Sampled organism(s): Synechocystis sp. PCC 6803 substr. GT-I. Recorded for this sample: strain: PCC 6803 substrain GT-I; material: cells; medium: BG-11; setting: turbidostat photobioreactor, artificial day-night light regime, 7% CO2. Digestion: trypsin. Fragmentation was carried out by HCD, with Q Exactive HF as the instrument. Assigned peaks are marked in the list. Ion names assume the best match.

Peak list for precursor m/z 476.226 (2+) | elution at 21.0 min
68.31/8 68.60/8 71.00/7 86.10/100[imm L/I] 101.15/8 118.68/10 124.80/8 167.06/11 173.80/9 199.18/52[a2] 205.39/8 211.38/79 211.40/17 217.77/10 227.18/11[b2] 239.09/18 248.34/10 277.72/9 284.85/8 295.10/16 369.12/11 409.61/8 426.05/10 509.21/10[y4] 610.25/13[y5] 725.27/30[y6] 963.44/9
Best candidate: LLDTSC(+57.02)DK [probable]
Modified residues: carbamidomethylation on C6 | Monoisotopic mass: 950.4379 Da | Protein match: Small ribosomal subunit protein uS10 (rpsJ, P74226) | Residues: 20-27 | Organism: Synechocystis sp. | Measured neutral mass: 950.437 Da